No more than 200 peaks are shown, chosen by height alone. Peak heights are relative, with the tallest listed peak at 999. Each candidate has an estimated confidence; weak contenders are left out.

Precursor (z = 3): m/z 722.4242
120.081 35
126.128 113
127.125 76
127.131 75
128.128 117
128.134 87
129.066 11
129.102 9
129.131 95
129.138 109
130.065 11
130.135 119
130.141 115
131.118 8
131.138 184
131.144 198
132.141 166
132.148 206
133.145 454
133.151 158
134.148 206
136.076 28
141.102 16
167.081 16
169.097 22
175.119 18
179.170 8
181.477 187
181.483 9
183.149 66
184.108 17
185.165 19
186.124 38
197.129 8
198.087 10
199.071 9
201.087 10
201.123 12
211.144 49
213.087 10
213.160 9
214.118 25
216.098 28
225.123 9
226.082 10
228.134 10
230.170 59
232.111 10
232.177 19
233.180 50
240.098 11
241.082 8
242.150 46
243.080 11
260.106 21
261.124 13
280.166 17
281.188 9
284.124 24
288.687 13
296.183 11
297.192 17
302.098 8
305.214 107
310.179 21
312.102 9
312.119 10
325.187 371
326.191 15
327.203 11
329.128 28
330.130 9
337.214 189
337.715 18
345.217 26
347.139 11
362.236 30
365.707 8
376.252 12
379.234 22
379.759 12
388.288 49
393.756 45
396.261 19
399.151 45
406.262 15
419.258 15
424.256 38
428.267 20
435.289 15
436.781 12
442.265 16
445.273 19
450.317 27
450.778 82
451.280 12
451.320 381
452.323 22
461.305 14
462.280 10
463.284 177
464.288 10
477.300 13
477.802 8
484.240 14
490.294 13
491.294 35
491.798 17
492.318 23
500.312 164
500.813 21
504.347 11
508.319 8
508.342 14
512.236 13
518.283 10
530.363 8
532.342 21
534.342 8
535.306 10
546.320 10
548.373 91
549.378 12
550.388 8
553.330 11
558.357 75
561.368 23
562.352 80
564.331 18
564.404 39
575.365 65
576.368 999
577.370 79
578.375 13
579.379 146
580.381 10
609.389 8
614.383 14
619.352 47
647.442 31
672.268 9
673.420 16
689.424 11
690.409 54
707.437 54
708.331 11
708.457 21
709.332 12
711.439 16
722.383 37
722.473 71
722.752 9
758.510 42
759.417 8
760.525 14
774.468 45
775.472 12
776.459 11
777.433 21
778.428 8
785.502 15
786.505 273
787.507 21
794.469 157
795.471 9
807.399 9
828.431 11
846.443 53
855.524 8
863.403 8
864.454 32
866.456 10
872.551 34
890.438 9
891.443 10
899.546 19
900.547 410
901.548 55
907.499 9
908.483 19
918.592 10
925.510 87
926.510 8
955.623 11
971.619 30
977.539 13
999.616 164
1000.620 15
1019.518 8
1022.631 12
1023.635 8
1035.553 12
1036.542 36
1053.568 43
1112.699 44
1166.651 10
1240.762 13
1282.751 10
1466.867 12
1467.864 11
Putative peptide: [TMTpro]-GTLPLNVIQMSQQK[TMTpro]
Assignment confidence: very high
Modified residues: a TMTpro tag on the N-terminus and a TMTpro tag on K14; Cleavages seen: 13 of 13
Peak assignments:
| m/z | ion |
|---|---|
| 451.320 | y1 |
| 579.379 | y2 |
| 707.437 | y3 |
| 794.469 | y4 |
| 925.510 | y5 |
| 1053.568 | y6 |
| 1166.651 | y7 |
| 362.236 | b1 |
| 463.284 | b2 |
| 576.368 | b3 |
| 673.420 | b4 |
| 786.505 | b5 |
| 900.547 | b6 |
| 999.616 | b7 |
| 1112.699 | b8 |
| 1240.762 | b9 |
| 561.368 | y2-H2O |
| 562.352 | y2-NH3 |
| 689.424 | y3-H2O |
| 690.409 | y3-NH3 |
| 776.459 | y4-H2O |
| 907.499 | y5-H2O |
| 908.483 | y5-NH3 |
| 1035.553 | y6-H2O |
| 1036.542 | y6-NH3 |
| 518.283 | y6-H2O++ |
| 445.273 | b2-H2O |
| 558.357 | b3-H2O |
| 435.289 | a2 |
| 548.373 | a3 |
| 758.510 | a5 |
| 872.551 | a6 |
| 971.619 | a7 |
| 183.149 | internal-LP-CO |
| 185.165 | internal-VI-CO |
| 186.124 | internal-NV-CO |
| 198.087 | internal-SQ-H2O |
| 211.144 | internal-LP |
| 213.160 | internal-VI |
| 214.118 | internal-NV |
| 216.098 | internal-SQ |
| 228.134 | internal-LN |
| 232.111 | internal-QM-CO |
| 242.150 | internal-IQ |
| 260.106 | internal-QM |
| 325.187 | internal-PLN |
| 327.203 | internal-LNV |
| 329.128 | internal-QMS-H2O |
| 347.139 | internal-QMS |
| 424.256 | internal-PLNV |
| 305.214 | whole tag |
| 126.128 | tag reporter |
| 127.125 | tag reporter |
| 127.131 | tag reporter |
| 128.128 | tag reporter |
| 128.134 | tag reporter |
| 129.131 | tag reporter |
| 129.138 | tag reporter |
| 130.135 | tag reporter |
| 130.141 | tag reporter |
| 131.138 | tag reporter |
| 131.144 | tag reporter |
| 132.141 | tag reporter |
| 132.148 | tag reporter |
| 133.145 | tag reporter |
| 133.151 | tag reporter |
| 134.148 | tag reporter |
| 326.191 | internal-PLN 13C |
| 330.130 | internal-QMS-H2O 13C |
| 452.323 | y1 13C |
| 464.288 | b2 13C |
| 549.378 | a3 13C |
| 577.370 | b3 13C |
| 578.375 | b3 13C2 |
| 580.381 | y2 13C |
| 787.507 | b5 13C |
| 795.471 | y4 13C |
| 901.548 | b6 13C |
| 926.510 | y5 13C |
| 1000.620 | b7 13C |

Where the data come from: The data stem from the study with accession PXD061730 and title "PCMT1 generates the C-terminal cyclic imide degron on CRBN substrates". Organisms in this study: Homo sapiens and Mus musculus. The sample: run type: fraction series; material: hippocampus; tmt channels: wild type and Crbn knockout mice (4 each); fraction: 10. Digest: trypsin. Instrument: Orbitrap Eclipse (fragmentation by HCD).